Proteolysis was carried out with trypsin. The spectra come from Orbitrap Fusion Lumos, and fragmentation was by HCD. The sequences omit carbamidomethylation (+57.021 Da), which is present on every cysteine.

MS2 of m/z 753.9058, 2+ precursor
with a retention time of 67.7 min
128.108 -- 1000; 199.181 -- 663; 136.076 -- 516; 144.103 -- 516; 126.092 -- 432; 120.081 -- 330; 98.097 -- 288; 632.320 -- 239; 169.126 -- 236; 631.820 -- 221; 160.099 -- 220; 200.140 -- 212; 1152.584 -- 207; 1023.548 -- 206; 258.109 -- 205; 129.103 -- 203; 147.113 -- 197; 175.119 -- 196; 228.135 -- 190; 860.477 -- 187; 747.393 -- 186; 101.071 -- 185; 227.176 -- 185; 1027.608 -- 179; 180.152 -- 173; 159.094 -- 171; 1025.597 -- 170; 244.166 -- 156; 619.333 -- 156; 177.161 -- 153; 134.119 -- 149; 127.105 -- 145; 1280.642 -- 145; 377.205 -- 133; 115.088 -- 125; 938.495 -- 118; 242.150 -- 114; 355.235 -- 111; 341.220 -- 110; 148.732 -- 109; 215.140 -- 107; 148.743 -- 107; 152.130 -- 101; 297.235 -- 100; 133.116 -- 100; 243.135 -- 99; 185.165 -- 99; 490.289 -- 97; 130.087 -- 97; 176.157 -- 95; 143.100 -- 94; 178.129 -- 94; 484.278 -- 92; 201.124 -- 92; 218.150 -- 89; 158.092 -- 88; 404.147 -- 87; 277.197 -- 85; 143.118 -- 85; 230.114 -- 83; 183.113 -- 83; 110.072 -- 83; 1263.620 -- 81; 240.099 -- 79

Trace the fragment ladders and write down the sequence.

The precursor is at m/z 753.9058, its charge is 2+, and its neutral mass is 1505.797 Da.

With water plus a proton (19.018) as the starting point, the y ladder from the C-terminus reads:
y1 147.113: +128.095 = K
y3 377.205: +230.092 = perhaps E + T, or M + V (order unknown)
y4 490.289: +113.084 = L/I
y5 619.333: +129.044 = E
y6 747.393: +128.060 = Q
y7 860.477: +113.084 = L/I
y8 1023.548: +163.071 = Y
y9 1152.584: +129.036 = E
y10 1280.642: +128.058 = Q
What is left from the last y ion to MH+: 226.16 = tentatively L/I + L/I

b ions read from the N-terminal end; the starting point is a proton (1.007):
b2 227.176: +226.169 = tentatively L/I + L/I
b3 355.235: +128.059 = Q
b4 484.278: +129.043 = E

Result: <226.169>QEYLQEL<230.092>K, incomplete where a mass is shown. Each L may be isoleucine.

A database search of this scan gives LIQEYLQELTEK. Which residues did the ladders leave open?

226.169 Da is LI, whose residues add up to 226.168.
230.092 Da is TE, whose residues add up to 230.090.
Whole peptide: calculated 1505.798 Da, measured 1505.797.

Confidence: 0.99
Peaks accounted for: Q immonium 101.071, y1-18 129.103, y1-17 130.087, Y immonium 136.076, y1 147.113, a2 199.181, b2 227.176, b3 355.235, y3 377.205, b4 484.278, y4 490.289, y5 619.333, y10-18^2+ 631.820, y10-18^2+ iso1 632.320, y6 747.393, y7 860.477, y8 1023.548, y9 1152.584, y10-17 1263.620, y10 1280.642